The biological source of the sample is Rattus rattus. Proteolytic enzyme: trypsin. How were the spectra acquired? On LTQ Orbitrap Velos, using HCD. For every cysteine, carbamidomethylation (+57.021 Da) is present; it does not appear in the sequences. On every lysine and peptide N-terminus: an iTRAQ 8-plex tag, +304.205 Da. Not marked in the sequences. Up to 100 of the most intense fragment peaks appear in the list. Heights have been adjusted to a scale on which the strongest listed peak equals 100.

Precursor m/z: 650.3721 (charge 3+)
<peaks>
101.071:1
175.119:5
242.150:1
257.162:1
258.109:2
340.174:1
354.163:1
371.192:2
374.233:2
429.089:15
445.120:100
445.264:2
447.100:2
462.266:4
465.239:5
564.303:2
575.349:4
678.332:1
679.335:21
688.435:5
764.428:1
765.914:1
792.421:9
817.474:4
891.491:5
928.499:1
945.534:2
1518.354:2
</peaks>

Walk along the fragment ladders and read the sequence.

The precursor sits at m/z 650.3721 with charge 3+, so the neutral mass is 1948.094 Da.

y series, read from the C-terminus, beginning at water plus a proton (19.018):
y1 175.119: +156.101 = R
y 462.266: +287.147 = maybe M + R; order not shown
y 575.349: +113.083 = L/I
y 688.435: +113.086 = L/I
y 817.474: +129.039 = E
y 945.534: +128.060 = Q
Intact peptide (MH+) less the final y ion: 1003.57 = a gap, not read here

With a proton (1.007) as the starting point, the b ladder from the N-terminus reads:
b1 465.239: +464.232 = C(+57.02) with the terminal +304.21
b2 564.303: +99.064 = V
b3 679.335: +115.032 = D
b4 792.421: +113.086 = L/I
b5 891.491: +99.070 = V

Across the two ladders, b 891.491 to the complement of y 945.534: 113.08 = L/I

Sequence with mass gaps: CVDLVLQELL<287.147>R. L is written for L/I.

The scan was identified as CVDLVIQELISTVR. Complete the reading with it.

Gap 287.147 -> STV (287.148)
Whole peptide: calculated 1948.097 Da, measured 1948.094.

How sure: 99%
Peak labels:
Q immonium	101.071
y1	175.119
y2-NH3	257.162
IQE internal	371.192
y4	462.266
b1	465.239
b2	564.303
y5	575.349
b3	679.335
y6	688.435
a4	764.428
b4	792.421
y7	817.474
b5	891.491
y8-NH3	928.499
y8	945.534